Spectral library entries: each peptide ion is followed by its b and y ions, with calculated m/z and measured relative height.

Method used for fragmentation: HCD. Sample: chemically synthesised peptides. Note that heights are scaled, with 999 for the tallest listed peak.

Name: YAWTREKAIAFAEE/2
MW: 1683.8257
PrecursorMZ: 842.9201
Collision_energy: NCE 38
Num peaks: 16
148.060 611 y1
235.108 752 b2
277.103 260 y2
421.187 97 b3
503.759 460 b8++
504.256 134 y9++
522.235 95 b4
678.336 357 b5
679.330 100 y6
807.378 251 b6
935.473 561 b7
1006.510 999 b8
1007.504 226 y9
1119.595 451 b9
1190.632 452 b10
1337.700 153 b11

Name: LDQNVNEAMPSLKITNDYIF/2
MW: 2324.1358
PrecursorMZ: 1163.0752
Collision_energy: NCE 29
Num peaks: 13
229.118 55 b2
279.170 80 y2
357.177 324 b3
471.220 481 b4
570.288 625 b5
813.374 263 b7
884.411 287 b8
1013.530 241 y8
1015.451 367 b9
1310.699 999 y11
1441.740 247 y12
1512.777 102 y13
1755.862 76 y15

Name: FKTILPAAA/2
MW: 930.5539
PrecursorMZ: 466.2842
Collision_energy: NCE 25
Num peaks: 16
161.092 630 y2
232.129 60 y3
276.171 110 b2
329.182 775 y4
350.723 282 b6++
377.218 34 b3
386.242 240 b7++
421.760 177 b8++
442.266 190 y5
490.302 123 b4
603.386 527 b5
656.398 14 y7
700.439 47 b6
771.476 999 b7
784.493 35 y8
842.513 281 b8